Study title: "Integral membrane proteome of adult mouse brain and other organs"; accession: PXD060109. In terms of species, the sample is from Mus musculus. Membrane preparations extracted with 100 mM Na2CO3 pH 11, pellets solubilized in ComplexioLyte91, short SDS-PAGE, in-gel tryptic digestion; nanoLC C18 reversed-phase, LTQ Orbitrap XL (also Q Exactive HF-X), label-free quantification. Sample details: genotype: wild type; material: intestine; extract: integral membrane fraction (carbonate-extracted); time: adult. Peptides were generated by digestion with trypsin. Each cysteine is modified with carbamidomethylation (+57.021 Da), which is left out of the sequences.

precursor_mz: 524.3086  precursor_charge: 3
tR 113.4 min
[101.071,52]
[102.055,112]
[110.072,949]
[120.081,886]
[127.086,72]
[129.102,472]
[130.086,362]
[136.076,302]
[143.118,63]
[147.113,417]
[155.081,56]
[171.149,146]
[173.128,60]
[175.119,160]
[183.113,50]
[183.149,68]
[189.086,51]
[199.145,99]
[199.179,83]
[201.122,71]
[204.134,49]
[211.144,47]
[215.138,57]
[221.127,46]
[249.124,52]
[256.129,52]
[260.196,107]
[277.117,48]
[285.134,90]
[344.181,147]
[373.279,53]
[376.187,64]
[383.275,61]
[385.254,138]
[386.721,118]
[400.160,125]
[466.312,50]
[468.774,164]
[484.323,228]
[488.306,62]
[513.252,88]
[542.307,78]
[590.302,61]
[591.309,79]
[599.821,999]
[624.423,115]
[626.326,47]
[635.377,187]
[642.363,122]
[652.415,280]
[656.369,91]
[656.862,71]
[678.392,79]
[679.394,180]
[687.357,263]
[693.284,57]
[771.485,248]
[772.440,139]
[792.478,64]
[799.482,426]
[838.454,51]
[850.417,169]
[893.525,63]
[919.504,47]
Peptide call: RLLTPAFHFDILK
Probability: 99%
Modifications: none
Monoisotopic mass: 1569.9031 Da
Precursor error: +0.5 ppm
Intensity explained: 68%
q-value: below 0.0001
Order not shown by the fragments: R1-L3, P5-A6
Fragment assignments:
- y1, 147.113
- y2, 260.196
- y3, 373.279
- y4, 488.306
- y5, 635.377
- y6, 772.440
- y6 2+, 386.721
- y7, 919.504
- b3, 383.275
- b4, 484.323
- b6, 652.415
- b7, 799.482
- b8 2+, 468.774
- b9 2+, 542.307
- b10 2+, 599.821
- b11 2+, 656.369
- y1-H2O, 129.102
- y1-NH3, 130.086
- y11-H2O 2+, 642.363
- b2-NH3 2+, 127.086
- b4-H2O, 466.312
- b10-NH3 2+, 591.309
- a7, 771.485
- internal LT, 215.138
- internal FH, 285.134
- internal FDI, 376.187
- internal HFD, 400.160
- imm(H), 110.072
- imm(F), 120.081